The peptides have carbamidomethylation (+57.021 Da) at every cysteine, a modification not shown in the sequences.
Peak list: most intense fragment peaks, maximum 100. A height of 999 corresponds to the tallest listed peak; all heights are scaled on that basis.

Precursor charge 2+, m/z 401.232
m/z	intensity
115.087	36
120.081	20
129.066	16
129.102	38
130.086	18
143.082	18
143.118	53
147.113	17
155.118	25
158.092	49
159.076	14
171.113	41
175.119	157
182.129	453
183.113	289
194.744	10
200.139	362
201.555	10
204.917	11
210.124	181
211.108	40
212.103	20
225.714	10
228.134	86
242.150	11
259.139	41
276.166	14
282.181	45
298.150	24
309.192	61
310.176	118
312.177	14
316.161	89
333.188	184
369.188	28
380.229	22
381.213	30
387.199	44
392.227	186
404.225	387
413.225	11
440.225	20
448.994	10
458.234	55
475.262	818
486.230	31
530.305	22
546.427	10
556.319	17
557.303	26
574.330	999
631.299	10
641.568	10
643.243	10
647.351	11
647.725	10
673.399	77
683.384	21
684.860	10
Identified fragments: y1 +R at 175.119, y2 +T at 276.166, y3 +G at 333.188, y4 +A at 404.225, y5 +A at 475.262, y6 +V at 574.330, y7 +V at 673.399, b2 +QV at 228.134, y1-NH3 at 158.092, y2-NH3 at 259.139, y3-NH3 at 316.161, y4-NH3 at 387.199, y5-NH3 at 458.234, y6-H2O at 556.319, y6-NH3 at 557.303, b2-H2O at 210.124, b2-NH3 at 211.108, b3-H2O at 309.192, b3-NH3 at 310.176, b4-H2O at 380.229, b4-NH3 at 381.213, a2 at 200.139, precursor-H2O^2 at 392.227, int AA-CO at 115.087, int AG at 129.066, int AA at 143.082, int VA-CO at 143.118, int GT at 159.076, int VA at 171.113, int VAA at 242.150
Proposed peptide: QVVAAGTR, probability 0.99
Modifications: none | Share of listed intensity explained: 78% | Species: Homo sapiens | Stretches of unproven order: none

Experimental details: In terms of species, the sample is from Homo sapiens. Sample details: clinical group: histologically normal; time: adult; material: CD8+ T cells; extract: SDS-PAGE gel protein fractionation; method: gel fractionation, LTQ Orbitrap Elite; fraction: 19. Proteins were cut into peptides with trypsin. Ion dissociation was performed by HCD.